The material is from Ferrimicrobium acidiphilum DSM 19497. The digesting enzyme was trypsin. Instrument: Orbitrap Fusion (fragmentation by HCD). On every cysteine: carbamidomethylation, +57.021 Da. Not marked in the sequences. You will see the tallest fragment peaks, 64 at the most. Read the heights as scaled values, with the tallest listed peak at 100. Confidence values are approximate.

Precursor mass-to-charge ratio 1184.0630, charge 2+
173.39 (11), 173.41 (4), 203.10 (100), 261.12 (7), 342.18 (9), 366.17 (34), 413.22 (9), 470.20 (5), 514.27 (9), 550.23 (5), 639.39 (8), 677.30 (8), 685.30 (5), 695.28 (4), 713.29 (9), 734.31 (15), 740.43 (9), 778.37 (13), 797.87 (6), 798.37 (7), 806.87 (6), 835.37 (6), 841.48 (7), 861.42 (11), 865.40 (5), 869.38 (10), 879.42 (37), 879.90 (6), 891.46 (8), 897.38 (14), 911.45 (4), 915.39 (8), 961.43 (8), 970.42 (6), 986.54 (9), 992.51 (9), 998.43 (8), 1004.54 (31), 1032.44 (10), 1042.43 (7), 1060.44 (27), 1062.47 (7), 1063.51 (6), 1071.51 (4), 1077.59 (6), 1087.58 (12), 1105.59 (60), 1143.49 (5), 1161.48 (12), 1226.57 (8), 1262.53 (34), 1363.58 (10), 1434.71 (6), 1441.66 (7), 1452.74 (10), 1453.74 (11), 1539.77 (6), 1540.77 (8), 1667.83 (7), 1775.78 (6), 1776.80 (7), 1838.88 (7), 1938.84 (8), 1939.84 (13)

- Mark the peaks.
  y2 +PS (203.10) | y3 +Y (366.17) | y10 (915.39) | y13 +PSY (1262.53) | y14 +T (1363.58) | b6 (639.39) | b7 +T (740.43) | b8 +T (841.48) | b9 +Y (1004.54) | b10 +T (1105.59) | b13 +PSY (1452.74) | b14 +S (1539.77) | b16 +GA (1667.83) | y10-H2O (897.38) | y11-H2O (1060.44) | b9-H2O (986.54) | b10-H2O (1087.58) | a10 (1077.59) | internal YP (261.12) | internal PPF (342.18) | internal PPFA (413.22) | internal PPFAT (514.27) | b13 isotope (1453.74) | b14 isotope (1540.77)

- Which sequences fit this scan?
  1. LLPPFATTYTPSYSGAGGGYYPS: 99%

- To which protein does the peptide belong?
  cytochrome-c oxidase (ctaC2, A0A0D8FR91), residues 273 to 295.

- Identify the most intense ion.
  m/z: 203.10 | Ion: y2 | Description: the last 2 residues (PS), charge 1+

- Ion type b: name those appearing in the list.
  b6, b7, b8, b9, b10, b13, b14 and b16.